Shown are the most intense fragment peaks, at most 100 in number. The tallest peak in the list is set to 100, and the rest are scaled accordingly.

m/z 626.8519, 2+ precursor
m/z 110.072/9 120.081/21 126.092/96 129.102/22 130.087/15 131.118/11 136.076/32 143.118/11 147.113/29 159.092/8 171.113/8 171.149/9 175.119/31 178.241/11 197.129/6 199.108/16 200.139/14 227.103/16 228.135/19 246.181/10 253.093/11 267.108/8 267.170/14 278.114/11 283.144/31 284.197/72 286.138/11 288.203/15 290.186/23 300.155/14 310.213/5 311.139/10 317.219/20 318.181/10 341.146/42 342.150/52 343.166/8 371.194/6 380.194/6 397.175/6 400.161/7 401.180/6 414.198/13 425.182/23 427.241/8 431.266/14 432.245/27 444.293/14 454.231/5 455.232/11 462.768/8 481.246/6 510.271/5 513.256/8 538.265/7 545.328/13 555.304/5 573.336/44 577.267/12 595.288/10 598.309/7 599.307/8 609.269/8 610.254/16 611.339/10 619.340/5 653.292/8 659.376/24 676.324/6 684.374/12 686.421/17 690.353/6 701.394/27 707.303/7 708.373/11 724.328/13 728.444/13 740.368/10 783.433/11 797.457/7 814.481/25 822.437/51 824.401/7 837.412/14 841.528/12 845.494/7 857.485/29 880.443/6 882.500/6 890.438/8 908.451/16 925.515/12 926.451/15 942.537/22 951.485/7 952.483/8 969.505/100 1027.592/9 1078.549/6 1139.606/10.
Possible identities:
- LK[+42.0106]FYNIDAVK (probable, 90%)
Mods: acetylation on K2
Formula: C60H93N13O16
Theoretical neutral mass: 1251.6863 Da
Share of listed intensity explained: 43%
Cleavages seen: 9 of 9
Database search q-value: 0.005
Observed mass: 1251.689 Da
Ions assigned: y1 at 147.113, y2 at 246.181, y3 at 317.219, y4 at 432.245, y5 at 545.328, y6 at 659.376, y7 at 822.437, y8 at 969.505, y9 at 1139.606, b2 at 284.197, b3 at 431.266, b5 at 708.373, y1-H2O at 129.102, y1-NH3 at 130.087, y8-H2O at 951.485, y8-NH3 at 952.483, b2-NH3 at 267.170, internal-DAV at 286.138, internal-IDA at 300.155, internal-NIDA at 414.198, internal-FYN at 425.182, internal-K[+42.0106]FY at 481.246, internal-FYNI at 538.265, internal-K[+42.0106]FYN at 595.288, imm F at 120.081, imm K(ac)-NH3 at 126.092, imm Y at 136.076, imm K(ac) at 143.118

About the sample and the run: Organism(s): Moorella thermoacetica ATCC 39073. Sample details: strain: ATCC 39073. The protease used was trypsin. Acquired on Orbitrap Fusion Lumos with HCD.